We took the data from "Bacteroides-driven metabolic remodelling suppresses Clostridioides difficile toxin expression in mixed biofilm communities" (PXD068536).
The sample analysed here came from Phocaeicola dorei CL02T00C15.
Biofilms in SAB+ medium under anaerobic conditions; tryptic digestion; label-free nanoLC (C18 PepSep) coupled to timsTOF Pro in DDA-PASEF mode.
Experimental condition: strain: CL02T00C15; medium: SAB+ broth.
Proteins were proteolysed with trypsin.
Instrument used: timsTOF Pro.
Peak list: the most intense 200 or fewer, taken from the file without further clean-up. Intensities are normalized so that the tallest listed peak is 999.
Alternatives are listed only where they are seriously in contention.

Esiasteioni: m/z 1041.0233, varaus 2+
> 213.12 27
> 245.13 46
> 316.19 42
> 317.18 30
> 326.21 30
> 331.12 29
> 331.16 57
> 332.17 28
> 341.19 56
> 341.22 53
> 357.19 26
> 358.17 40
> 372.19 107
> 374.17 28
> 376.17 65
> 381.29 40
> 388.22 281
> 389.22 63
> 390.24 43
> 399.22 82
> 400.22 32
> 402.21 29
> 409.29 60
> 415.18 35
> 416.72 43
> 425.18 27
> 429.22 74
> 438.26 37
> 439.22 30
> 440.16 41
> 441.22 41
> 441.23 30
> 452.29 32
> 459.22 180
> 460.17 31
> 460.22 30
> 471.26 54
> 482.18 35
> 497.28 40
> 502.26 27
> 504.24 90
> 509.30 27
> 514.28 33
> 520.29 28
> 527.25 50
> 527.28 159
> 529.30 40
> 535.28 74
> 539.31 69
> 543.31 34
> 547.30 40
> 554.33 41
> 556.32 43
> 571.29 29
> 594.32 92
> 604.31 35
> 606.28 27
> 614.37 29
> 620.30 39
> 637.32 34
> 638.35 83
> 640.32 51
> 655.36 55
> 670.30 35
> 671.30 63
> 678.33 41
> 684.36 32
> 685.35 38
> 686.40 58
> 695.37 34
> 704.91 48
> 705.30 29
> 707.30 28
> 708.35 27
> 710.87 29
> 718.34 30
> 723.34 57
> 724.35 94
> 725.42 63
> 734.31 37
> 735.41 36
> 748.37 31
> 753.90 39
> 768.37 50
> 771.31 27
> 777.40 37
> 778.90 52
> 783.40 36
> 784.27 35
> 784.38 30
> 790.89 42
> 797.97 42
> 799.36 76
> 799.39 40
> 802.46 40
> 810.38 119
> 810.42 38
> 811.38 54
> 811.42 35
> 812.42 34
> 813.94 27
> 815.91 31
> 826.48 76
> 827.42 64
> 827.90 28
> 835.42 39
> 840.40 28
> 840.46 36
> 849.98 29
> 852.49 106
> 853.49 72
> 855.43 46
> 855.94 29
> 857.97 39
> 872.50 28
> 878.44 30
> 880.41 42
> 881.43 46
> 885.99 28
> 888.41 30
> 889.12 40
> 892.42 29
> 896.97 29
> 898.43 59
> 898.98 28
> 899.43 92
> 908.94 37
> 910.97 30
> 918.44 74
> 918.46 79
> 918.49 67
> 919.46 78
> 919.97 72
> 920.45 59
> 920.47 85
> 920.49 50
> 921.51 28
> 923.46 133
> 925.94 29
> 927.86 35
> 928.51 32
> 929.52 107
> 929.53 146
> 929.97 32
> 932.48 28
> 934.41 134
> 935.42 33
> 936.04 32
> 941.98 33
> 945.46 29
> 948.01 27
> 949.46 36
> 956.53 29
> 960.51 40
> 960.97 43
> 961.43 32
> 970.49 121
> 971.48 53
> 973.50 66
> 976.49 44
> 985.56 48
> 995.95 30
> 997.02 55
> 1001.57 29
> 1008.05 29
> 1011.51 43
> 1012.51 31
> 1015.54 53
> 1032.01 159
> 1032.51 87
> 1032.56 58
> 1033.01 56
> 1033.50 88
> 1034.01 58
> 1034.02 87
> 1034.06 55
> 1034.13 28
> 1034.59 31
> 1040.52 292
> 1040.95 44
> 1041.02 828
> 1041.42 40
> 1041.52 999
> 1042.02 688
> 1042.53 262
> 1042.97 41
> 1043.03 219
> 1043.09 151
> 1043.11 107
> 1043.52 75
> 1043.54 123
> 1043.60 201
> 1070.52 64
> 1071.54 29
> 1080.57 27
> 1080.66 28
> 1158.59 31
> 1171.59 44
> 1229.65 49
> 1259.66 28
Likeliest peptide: AATQSPDQVLFLSGMFPSGK
Estimated probability: 0.99
Competing matches: n/a
Chemical formula: C93H145N23O29S; Calculated monoisotopic mass: 2080.0299 Da; Precursor error: +1.0 ppm; Bonds covered: 11 of 19; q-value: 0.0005; Measured neutral mass: 2080.032 Da; Order taken from the database: A1-Q4, P6-D7, G14-M15, P17-K20
Peak annotations:
mz,ion
388.22,y4
535.28,y5 +F
723.34,y7 +GM
810.38,y8 +S
923.46,y9 +L
1070.52,y10 +F
855.43,y16++
372.19,b4
459.22,b5 +S
671.30,b7 +PD
799.36,b8 +Q
898.43,b9 +V
1011.51,b10 +L
1158.59,b11 +F
527.25,y10-NH3++
960.97,y18-H2O++
880.41,b9-H2O
1032.01,p-H2O++
1041.02,p++
389.22,y4 isotope
460.22,b5 isotope
811.38,y8 isotope
1012.51,b10 isotope
1032.51,p-H2O++ isotope
1033.01,p-H2O++ 2nd isotope
1041.52,p++ isotope
1042.02,p++ 2nd isotope
1042.53,p++ 3rd isotope